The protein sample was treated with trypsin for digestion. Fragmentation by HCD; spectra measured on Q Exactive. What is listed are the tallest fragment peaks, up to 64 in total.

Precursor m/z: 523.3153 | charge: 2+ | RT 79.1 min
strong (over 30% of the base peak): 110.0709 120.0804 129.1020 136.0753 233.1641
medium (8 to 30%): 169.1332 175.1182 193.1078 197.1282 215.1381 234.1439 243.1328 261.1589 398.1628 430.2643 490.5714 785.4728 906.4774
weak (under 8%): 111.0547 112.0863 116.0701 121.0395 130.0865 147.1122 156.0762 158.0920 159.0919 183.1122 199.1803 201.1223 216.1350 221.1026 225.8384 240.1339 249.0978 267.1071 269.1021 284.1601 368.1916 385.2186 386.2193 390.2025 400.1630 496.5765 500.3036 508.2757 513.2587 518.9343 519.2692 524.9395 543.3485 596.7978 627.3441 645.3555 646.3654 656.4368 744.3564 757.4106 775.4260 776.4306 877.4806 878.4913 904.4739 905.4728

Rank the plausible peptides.
FLELLPVSK (99%)

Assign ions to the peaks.
imm F (120.0804), a2 (233.1641), y1-H2O (129.1020), y7 (785.4728), y4 (430.2643), b2 (261.1589), y2 (234.1439), y5 (543.3485), y6 (656.4368), y1 (147.1122), b3 (390.2025), internal PVS (284.1601), y1-NH3 (130.0865), y2-H2O (216.1350)

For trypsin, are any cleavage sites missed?
Missed sites: 0.